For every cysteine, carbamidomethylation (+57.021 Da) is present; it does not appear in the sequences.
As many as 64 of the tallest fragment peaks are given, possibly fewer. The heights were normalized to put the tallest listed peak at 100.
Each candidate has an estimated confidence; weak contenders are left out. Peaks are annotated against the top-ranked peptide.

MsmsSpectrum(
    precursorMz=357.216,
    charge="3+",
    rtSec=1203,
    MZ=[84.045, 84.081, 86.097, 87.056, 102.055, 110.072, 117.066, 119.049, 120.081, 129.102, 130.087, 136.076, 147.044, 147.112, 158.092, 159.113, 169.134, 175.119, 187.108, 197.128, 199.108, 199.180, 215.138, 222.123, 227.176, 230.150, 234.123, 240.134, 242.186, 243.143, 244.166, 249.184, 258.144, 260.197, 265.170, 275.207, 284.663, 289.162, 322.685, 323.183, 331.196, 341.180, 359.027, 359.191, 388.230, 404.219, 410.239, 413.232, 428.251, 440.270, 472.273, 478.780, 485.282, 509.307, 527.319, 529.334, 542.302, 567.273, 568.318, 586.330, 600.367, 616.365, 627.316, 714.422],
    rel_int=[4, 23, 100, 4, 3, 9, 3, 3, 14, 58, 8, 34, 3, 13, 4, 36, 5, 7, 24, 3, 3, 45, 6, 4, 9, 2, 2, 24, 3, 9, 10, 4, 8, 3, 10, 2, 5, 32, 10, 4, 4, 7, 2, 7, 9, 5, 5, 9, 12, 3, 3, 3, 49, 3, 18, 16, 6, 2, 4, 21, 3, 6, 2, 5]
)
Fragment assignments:
- 175.119: y1
- 289.162: y3
- 388.230: y4
- 485.282: y5
- 243.143: y5++
- 586.330: y6
- 714.422: y7
- 478.780: y9++
- 227.176: b2
- 158.092: y1-NH3
- 568.318: y6-H2O
- 284.663: y6-H2O++
- 413.232: y8-H2O++
- 199.180: a2
- 169.134: int(PV-CO)
- 197.128: int(PV)
- 199.108: int(TP)
- 230.150: int(KT)
- 240.134: int(EK-H2O)
- 258.144: int(EK)
- 341.180: int(EKT-H2O)
- 359.191: int(EKT)
- 472.273: int(IEKT)
- 84.045: Imm-E-H2O
- 84.081: Imm-K-NH3
- 86.097: Imm-L/I
- 102.055: Imm-E
Proposed peptide: LIEKTPVGGR 0.99
Calculated monoisotopic mass: 1068.6291 Da
Share of listed intensity explained: 53%
Cleavages seen: 8 of 9
Protein: 40S ribosomal protein S19a (100113728, A0A7M7G3M2)
Measured neutral mass: 1068.626 Da
Order not fixed by the main ion series: none

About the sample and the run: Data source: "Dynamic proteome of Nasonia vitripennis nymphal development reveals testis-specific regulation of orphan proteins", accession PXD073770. Derived from Nasonia vitripennis. The protein sample was treated with trypsin for digestion. Note that the instrument was Q Exactive HF.